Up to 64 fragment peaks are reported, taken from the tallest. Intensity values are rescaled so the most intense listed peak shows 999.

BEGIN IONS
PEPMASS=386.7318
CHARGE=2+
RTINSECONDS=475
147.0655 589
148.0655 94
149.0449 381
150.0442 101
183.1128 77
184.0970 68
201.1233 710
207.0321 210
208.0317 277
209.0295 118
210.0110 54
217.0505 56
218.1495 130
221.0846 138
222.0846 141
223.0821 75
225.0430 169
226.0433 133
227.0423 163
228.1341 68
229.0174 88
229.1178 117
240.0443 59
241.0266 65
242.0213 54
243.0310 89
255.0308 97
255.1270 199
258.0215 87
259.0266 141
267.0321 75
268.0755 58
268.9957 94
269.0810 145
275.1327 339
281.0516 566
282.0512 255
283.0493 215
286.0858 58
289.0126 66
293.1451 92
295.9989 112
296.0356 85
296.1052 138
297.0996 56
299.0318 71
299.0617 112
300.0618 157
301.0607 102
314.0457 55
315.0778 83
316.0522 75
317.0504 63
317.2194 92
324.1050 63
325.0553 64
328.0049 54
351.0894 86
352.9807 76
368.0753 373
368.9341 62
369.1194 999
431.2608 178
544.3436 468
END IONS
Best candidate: DLINVAK, probability 0.50
Observed mass: 771.449 Da
Fragment assignments: 201.1233 a2 | 218.1495 y2 | 229.1178 b2 | 317.2194 y3 | 431.2608 y4 | 544.3436 y5

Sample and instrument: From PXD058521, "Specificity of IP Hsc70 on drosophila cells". Source species: Drosophila melanogaster. Recorded for this sample: material: cells. Digest: trypsin. Instrument and fragmentation method: Q Exactive HF, HCD.